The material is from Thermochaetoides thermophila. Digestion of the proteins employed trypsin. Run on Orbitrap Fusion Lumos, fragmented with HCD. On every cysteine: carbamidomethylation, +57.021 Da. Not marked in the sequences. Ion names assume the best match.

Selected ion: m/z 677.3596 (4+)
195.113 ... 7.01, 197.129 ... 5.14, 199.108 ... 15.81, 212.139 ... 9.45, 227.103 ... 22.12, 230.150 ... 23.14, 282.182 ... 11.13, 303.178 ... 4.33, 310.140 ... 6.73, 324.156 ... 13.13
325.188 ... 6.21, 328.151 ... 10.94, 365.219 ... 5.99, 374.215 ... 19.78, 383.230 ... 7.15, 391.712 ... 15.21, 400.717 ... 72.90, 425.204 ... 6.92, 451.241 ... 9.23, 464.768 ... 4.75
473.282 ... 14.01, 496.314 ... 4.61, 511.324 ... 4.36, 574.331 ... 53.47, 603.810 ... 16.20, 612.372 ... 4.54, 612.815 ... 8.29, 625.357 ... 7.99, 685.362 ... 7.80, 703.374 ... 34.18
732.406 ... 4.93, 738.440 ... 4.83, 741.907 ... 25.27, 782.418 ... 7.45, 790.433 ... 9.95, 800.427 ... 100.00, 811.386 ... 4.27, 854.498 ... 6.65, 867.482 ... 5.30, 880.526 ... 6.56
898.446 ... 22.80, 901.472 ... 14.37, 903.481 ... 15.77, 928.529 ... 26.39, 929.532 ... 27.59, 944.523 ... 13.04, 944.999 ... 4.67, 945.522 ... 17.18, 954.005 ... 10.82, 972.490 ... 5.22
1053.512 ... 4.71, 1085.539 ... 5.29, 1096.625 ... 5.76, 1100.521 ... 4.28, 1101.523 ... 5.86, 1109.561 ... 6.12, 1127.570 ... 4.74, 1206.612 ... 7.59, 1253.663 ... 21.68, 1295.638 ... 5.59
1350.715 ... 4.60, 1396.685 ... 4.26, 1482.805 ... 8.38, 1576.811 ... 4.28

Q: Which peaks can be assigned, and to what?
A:
800.427: y7
400.717: y7++
574.331: y5
703.374: y6
741.907: b13++
230.150: b2
227.103: int(EP)
374.215: y3
603.810: y11-H2O++
199.108: int(TP)
903.481: b16++
391.712: y7-H2O++
901.472: y8
473.282: y4
324.156: int(EPP)
282.182: int(PAI)
328.151: int(PET)
954.005: b17++
790.433: b14++
212.139: b2-H2O
451.241: y8++
1482.805: b13
612.815: y11++
625.357: int(PAITLE)
685.362: y6-H2O
1206.612: y11-H2O
782.418: y7-H2O
383.230: int(PAIT)
195.113: int(PP)
425.204: int(PPET)
310.140: int(PET-H2O)
854.498: b8
1109.561: y10-H2O
1096.625: b10
1127.570: y10
944.999: b17-H2O++
496.314: int(PAITL)
612.372: b6
511.324: b5
303.178: y2

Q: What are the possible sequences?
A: TKPAITLELEKEEPPETPETVAQR (confident)

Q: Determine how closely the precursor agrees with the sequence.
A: The expected m/z is 677.3604, making the error -1.1 ppm.

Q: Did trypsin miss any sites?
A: Missed cleavage count: 1; located after K11.

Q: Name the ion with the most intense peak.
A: m/z: 800.427 | Ion: y7 | Description: the last 7 residues (PETVAQR), charge 1+